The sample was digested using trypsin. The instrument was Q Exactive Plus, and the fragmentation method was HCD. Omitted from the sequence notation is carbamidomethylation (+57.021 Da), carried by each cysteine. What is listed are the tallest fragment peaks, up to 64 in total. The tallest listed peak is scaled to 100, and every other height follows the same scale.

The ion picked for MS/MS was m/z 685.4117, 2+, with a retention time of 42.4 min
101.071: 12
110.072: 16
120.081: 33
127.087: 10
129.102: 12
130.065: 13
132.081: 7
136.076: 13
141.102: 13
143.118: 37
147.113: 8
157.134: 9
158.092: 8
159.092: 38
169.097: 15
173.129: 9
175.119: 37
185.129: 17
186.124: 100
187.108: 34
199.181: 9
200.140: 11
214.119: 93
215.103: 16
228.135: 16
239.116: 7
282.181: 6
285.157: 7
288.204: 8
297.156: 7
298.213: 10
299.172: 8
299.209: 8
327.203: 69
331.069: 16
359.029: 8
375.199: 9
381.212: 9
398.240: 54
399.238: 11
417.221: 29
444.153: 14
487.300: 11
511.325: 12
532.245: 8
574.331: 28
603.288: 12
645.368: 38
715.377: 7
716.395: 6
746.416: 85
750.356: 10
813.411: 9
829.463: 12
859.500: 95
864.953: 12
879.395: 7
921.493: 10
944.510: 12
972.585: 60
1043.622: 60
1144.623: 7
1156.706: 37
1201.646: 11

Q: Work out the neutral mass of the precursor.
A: 1368.809 Da, where the mass equals 2 times (m/z − 1.00728).

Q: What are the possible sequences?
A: NVLAILTASAQLR
Match confidence: near certain

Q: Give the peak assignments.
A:
  101.07 Imm-Q
  157.13 LA-CO internal
  158.09 y1-NH3
  175.12 y1
  185.13 LA internal
  186.12 a2
  214.12 b2
  288.20 y2
  298.21 LAI internal
  299.21 a3
  327.20 b3
  381.21 b4-NH3
  398.24 b4
  399.24 y3-NH3
  487.30 y4
  511.33 b5
  574.33 y5
  645.37 y6
  746.42 y7
  859.50 y8
  972.59 y9
  1043.62 y10
  1156.71 y11

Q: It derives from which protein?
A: Type IV secretion protein DotU (A1356_09510, A0AA91I5U8, Methylomonas koyamae), residues 394 to 406.